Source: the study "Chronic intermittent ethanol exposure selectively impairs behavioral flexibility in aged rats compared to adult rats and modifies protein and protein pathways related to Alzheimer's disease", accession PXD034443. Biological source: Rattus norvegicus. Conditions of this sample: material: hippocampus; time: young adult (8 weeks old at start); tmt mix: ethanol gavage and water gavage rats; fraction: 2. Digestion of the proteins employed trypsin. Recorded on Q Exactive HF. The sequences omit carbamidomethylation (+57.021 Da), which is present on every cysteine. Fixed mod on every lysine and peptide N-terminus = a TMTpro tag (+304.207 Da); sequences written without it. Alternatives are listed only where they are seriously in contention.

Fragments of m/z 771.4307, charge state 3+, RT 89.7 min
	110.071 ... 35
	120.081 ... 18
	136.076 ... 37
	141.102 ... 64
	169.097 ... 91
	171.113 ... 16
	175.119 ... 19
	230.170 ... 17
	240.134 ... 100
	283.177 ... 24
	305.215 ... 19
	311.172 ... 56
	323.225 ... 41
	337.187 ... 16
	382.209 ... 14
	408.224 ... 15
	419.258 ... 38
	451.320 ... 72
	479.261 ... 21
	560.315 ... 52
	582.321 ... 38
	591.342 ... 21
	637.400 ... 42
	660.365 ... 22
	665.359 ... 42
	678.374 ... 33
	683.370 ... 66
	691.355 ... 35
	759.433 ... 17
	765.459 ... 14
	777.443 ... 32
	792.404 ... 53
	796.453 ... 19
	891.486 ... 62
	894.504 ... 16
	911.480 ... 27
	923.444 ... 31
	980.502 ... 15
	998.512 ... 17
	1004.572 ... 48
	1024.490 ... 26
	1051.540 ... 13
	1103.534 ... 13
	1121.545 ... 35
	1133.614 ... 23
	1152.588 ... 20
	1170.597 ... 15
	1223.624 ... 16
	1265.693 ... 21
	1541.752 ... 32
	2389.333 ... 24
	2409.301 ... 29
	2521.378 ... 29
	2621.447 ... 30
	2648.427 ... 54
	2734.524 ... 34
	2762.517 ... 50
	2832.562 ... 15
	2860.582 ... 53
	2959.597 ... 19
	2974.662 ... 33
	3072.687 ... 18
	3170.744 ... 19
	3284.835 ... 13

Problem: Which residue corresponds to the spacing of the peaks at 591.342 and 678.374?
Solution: Subtraction gives 87.032, which matches the residue mass of serine (S) (87.032).

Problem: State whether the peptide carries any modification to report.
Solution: None to report.

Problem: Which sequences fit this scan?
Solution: NTASVNLELTAEQWK, 0.99

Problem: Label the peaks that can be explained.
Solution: y1 = 451.320, y2 = 637.400, y3 = 765.459, y4 = 894.504, b1 = 419.258, b3 = 591.342, b4 = 678.374, b5 = 777.443, b6 = 891.486, b7 = 1004.572, b8 = 1133.614, b4-H2O = 660.365, b5-H2O = 759.433, whole tag = 305.215

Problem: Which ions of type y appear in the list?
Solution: y1, y2, y3 and y4.